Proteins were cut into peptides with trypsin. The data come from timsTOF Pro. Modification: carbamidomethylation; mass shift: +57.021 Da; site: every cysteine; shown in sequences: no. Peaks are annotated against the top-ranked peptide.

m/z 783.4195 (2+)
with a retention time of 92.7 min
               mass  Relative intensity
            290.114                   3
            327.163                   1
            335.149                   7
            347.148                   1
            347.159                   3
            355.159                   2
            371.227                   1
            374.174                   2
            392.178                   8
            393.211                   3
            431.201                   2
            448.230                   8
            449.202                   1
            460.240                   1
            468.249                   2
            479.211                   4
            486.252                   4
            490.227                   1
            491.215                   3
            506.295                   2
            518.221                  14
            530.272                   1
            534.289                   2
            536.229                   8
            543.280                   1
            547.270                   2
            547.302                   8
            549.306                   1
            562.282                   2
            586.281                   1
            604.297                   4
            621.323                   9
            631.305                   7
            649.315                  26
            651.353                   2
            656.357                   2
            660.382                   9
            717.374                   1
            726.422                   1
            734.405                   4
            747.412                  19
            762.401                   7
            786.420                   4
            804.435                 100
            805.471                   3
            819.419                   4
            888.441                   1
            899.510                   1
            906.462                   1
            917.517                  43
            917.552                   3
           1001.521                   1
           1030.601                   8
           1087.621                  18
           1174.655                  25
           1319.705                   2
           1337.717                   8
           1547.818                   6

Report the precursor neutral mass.
The expression (m/z − 1.00728) × 2 evaluates to 1564.824 Da.

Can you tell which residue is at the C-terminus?
Arginine [R].

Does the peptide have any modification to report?
No modification to report.

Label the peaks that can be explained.
335.149 = y2 | 371.227 = int(SGLI) | 392.178 = b3 | 431.201 = y3-NH3 | 448.230 = y3 | 479.211 = b4 | 518.221 = b5-H2O | 530.272 = y4-NH3 | 536.229 = b5 | 547.302 = y4 | 621.323 = a6 | 631.305 = b6-H2O | 649.315 = b6 | 660.382 = y5 | 734.405 = a7 | 747.412 = y6 | 762.401 = b7 | 786.420 = y7-H2O | 804.435 = y7 | 819.419 = b8 | 888.441 = b9-H2O | 899.510 = y8-H2O | 917.517 = y8 | 1001.521 = b10-H2O | 1030.601 = y9 | 1087.621 = y10 | 1174.655 = y11 | 1319.705 = y12-H2O | 1337.717 = y12

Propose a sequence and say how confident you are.
DLYSGLIGSLVICR, 99%

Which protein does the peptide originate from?
Hephaestin (cp, A0A8C9YR00, Sander lucioperca), residues 892 to 905.

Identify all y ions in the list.
y2, y3, y4, y5, y6, y7, y8, y9, y10, y11 and y12.

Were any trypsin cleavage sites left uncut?
Count: 0.